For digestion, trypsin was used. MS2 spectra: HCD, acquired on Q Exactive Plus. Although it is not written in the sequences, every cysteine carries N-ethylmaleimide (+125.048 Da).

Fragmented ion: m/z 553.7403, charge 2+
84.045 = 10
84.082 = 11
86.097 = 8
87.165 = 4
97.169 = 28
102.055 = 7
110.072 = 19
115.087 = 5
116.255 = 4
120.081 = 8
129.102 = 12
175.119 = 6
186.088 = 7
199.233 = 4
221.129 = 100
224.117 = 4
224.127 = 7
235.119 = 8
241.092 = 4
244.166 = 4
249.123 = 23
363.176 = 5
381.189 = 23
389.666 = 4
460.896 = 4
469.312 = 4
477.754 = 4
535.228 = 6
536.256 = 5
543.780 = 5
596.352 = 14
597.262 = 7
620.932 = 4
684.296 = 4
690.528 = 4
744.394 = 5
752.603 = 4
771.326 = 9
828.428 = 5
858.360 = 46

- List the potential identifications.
  TFSSSSEPHQ
Probability: 99%
Other candidates: none

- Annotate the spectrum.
  y3 (381.189), y6 (684.296), y7 (771.326), y8 (858.360), b2 (249.123), y3-H2O (363.176), a2 (221.129), internal PH (235.119), E-H2O immonium (84.045), E immonium (102.055), H immonium (110.072), F immonium (120.081)

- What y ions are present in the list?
  y3, y6, y7 and y8.